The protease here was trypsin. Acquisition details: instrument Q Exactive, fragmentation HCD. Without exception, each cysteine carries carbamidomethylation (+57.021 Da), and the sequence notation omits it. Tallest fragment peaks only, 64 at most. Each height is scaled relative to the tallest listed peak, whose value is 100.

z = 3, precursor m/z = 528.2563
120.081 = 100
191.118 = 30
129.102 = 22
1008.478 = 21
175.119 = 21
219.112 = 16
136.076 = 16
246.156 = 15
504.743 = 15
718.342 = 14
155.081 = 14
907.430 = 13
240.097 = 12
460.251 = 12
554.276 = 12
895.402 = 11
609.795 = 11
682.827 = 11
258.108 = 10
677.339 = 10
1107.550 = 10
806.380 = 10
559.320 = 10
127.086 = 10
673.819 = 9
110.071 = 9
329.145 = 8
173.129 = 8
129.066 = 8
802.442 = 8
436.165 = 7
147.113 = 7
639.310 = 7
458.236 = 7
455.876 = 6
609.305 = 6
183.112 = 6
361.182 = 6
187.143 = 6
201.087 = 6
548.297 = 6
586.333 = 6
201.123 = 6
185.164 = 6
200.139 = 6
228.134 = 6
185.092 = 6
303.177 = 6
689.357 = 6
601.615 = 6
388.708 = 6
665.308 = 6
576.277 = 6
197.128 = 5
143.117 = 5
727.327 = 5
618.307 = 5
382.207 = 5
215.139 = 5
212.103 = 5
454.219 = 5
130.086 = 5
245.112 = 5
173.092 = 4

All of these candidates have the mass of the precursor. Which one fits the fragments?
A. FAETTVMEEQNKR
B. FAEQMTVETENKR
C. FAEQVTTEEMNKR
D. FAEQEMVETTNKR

Candidate C: FAEQVTTEEMNKR. Matched b and y fragment ions: 5 for A, 7 for B, 14 for C and 7 for D.

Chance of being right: 0.99
Assignments: 120.081 [imm F] | 173.092 [internal AE-CO] | 173.129 [internal VT-CO] | 175.119 [y1] | 183.112 [internal VT-H2O] | 191.118 [a2] | 200.139 [internal QV-CO] | 201.087 [internal AE] | 201.123 [internal VT] | 219.112 [b2] | 228.134 [internal QV] | 240.097 [internal EQ-H2O] | 258.108 [internal EQ] | 329.145 [internal AEQ] | 454.219 [y7²⁺] | 504.743 [y8²⁺] | 548.297 [y4] | 554.276 [y9²⁺] | 609.305 [y10-H2O²⁺] | 609.795 [y10-NH3²⁺] | 618.307 [y10²⁺] | 673.819 [y11-H2O²⁺] | 677.339 [y5] | 682.827 [y11²⁺] | 718.342 [y12²⁺] | 806.380 [y6] | 907.430 [y7] | 1008.478 [y8] | 1107.550 [y9]